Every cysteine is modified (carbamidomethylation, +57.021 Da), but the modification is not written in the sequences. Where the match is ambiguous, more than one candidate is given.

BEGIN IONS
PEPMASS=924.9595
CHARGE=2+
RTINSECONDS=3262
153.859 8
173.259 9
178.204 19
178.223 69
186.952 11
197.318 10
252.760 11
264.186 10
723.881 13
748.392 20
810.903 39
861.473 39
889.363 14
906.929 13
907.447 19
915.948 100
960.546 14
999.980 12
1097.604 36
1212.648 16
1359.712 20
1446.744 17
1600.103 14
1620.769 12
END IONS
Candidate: EVSSSFDHVIK(gg)ETTR
Estimated probability: 0.99
Mods: a diglycine remnant of ubiquitin on K11
Calculated monoisotopic mass: 1847.9014 Da
Mass error: +1.7 ppm
Explained intensity: 62%
Backbone bonds with an ion: 8 of 14
Neutral mass: 1847.904 Da
Order not fixed by the main ion series: E1-V2, K11-R15
Assigned peaks:
- p-H2O++, 915.948
- y13++, 810.903
- y6, 861.473
- y8, 1097.604
- y10, 1359.712
- y5, 748.392
- y11, 1446.744
- y9, 1212.648
- y7, 960.546
- b8, 889.363
- y11++, 723.881
- y13, 1620.769

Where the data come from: Species of origin: Homo sapiens. Experimental condition: strain: HEK293T; material: cells; genotype: mysterin RING finger mutant (H4014N) overexpression; extract: K-ε-GG ubiquitin remnant peptide enrichment. enzyme=trypsin. The spectra come from Orbitrap Fusion Lumos, and fragmentation was by HCD.